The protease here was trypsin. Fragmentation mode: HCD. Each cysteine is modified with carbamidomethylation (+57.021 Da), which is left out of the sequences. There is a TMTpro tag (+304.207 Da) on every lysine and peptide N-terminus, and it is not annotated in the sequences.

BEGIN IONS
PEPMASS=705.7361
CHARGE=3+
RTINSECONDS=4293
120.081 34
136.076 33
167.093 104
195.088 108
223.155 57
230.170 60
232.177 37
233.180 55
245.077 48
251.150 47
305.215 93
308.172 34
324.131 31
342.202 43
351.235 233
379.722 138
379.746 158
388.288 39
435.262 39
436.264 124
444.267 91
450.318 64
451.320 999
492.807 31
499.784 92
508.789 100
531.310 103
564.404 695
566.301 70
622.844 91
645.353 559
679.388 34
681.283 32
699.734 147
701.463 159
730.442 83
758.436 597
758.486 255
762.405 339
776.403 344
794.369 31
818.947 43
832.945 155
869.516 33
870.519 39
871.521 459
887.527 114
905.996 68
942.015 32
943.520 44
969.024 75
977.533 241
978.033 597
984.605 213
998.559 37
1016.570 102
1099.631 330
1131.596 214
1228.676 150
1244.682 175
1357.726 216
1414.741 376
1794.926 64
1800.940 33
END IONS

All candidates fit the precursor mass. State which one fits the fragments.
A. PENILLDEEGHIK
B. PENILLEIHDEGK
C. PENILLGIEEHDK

A, PENILLDEEGHIK.

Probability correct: 99%
Peak identities: [(167.09, "internal GH-CO"), (195.09, "internal GH"), (223.16, "internal HI-CO"), (245.08, "internal DE"), (251.15, "internal HI"), (305.22, "cleaved tag"), (308.17, "internal GHI"), (324.13, "internal EGH"), (342.20, "internal LLD"), (351.24, "y3++"), (379.75, "y4++"), (435.26, "y5-H2O++"), (444.27, "y5++"), (451.32, "y1"), (499.78, "y6-H2O++"), (508.79, "y6++"), (531.31, "b2"), (564.40, "y2"), (566.30, "y7++"), (622.84, "y8++"), (645.35, "b3"), (679.39, "y9++"), (699.73, "prec-H2O+++"), (701.46, "y3"), (730.44, "a4"), (758.44, "b4"), (758.49, "y4"), (776.40, "b11++"), (832.95, "b12++"), (869.52, "y5-H2O"), (871.52, "b5"), (887.53, "y5"), (984.61, "b6"), (998.56, "y6-H2O"), (1016.57, "y6"), (1099.63, "b7"), (1131.60, "y7"), (1228.68, "b8"), (1244.68, "y8"), (1357.73, "b9"), (1414.74, "b10")]